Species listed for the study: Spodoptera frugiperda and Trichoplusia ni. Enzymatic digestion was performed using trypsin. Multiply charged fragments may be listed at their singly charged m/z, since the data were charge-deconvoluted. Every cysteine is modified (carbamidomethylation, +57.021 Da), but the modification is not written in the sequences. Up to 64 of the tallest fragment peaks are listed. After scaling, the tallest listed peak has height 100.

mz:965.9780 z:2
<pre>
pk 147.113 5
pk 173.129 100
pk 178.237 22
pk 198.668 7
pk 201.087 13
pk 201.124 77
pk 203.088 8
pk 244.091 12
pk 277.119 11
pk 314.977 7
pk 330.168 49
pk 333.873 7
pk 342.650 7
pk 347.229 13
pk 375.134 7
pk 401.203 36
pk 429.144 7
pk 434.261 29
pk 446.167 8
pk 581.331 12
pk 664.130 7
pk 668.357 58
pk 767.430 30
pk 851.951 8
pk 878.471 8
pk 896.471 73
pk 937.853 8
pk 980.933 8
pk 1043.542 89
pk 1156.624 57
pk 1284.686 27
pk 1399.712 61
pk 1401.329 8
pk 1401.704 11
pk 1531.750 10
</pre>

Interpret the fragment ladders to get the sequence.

The neutral mass is 1929.941 Da for the 2+ precursor at m/z 965.9780.

y ions: C-terminus first, starting mass water plus a proton (19.018):
y1 147.113: +128.095 = K
y3 347.229: +200.116 = a mass that would fit L/I + S, or T + V
y4 434.261: +87.032 = S
y5 581.331: +147.070 = F
y6 668.357: +87.026 = S
y7 767.430: +99.073 = V
y8 896.471: +129.041 = E
y9 1043.542: +147.071 = F
y10 1156.624: +113.082 = L/I
y11 1284.686: +128.062 = Q
y12 1399.712: +115.026 = D
From the last y ion to the intact peptide (MH+): 531.24 = a stretch of undetermined residues

The b-ion series, read from the N-terminus, with a start of 1.007 (one proton):
b2 201.124: +200.117 = a mass that would fit L/I + S, or T + V
b3 330.168: +129.044 = E
b4 401.203: +71.035 = A

Joining the ladders at b 401.203 and y 1399.712: 131.04 = M

Combined: {200.117}EAMDQLFEVSFS{200.116}K. These steps give only the mass of each gap. I and L are not distinguished.

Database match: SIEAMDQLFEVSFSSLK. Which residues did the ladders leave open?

Gap 200.117 -> SI (200.116)
Gap 200.116 -> SL (200.116)
Total: 1929.939 Da calculated, 1929.941 Da from the precursor.

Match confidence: secure
Peak labels: {"y1": 147.113, "a2": 173.129, "int. EA": 201.087, "b2": 201.124, "int. DQ": 244.091, "int. FE": 277.119, "b3": 330.168, "y3": 347.229, "int. MDQ": 375.134, "b4": 401.203, "y4": 434.261, "y5": 581.331, "y6": 668.357, "y7": 767.430, "y8-H2O": 878.471, "y8": 896.471, "y9": 1043.542, "y10": 1156.624, "y11": 1284.686, "y12": 1399.712}